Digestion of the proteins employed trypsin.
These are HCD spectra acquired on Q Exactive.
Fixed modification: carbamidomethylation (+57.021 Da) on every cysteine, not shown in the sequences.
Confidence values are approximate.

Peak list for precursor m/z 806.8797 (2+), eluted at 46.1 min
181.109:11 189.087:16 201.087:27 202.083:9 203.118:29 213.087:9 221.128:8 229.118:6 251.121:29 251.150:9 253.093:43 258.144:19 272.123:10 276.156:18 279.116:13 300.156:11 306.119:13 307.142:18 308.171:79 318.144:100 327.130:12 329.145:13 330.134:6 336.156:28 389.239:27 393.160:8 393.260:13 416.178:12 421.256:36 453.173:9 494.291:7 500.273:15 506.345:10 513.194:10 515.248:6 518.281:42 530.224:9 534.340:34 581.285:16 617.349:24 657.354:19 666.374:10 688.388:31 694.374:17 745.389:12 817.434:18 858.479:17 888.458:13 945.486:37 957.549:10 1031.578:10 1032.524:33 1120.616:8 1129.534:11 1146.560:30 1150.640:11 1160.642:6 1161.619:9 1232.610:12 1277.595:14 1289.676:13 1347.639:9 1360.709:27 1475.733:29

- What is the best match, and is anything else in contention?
  STFMNSGAEAVELEK
Match probability: 0.99

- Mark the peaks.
  189.087 is b2 | 258.144 is y2-H2O | 272.123 is int AEA | 276.156 is y2 | 300.156 is int EAV | 318.144 is b3-H2O | 329.145 is int GAEA | 336.156 is b3 | 389.239 is y3 | 393.160 is int FMN | 500.273 is y4-H2O | 518.281 is y4 | 617.349 is y5 | 688.388 is y6 | 817.434 is y7 | 888.458 is y8 | 945.486 is y9 | 1032.524 is y10 | 1129.534 is y11-NH3 | 1146.560 is y11 | 1277.595 is y12

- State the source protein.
  MIF4G domain-containing protein (LMXM_10_1080, E9ANB8), residues 258 to 272.

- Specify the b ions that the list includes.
  b2 and b3.